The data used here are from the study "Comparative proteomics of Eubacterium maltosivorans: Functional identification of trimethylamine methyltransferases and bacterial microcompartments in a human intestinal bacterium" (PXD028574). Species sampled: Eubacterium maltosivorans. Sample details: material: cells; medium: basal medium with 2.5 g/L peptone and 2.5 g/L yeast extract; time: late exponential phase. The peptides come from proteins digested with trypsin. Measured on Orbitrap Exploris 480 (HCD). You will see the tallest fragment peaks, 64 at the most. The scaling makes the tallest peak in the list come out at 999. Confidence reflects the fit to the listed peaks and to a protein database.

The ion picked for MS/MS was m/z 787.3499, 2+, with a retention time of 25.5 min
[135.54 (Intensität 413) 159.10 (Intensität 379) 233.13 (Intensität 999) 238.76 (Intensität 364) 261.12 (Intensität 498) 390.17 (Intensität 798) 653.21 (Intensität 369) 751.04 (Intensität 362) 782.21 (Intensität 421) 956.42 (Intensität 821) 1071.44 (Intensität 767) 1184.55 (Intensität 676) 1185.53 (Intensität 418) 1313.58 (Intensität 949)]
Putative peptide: M(ox)IELDGYNDNFAR - 0.90
Precursor mass error: -1.7 ppm | Intensity explained: 67% | Backbone bonds with an ion: 4 of 12 | Species: Eubacterium maltosivorans | Order taken from the database: M1-I2, G6-R13
Peak labels:
y8 956.42
y9 1071.44
y10 1184.55
y11 1313.58
b2 261.12
b3 390.17
a2 233.13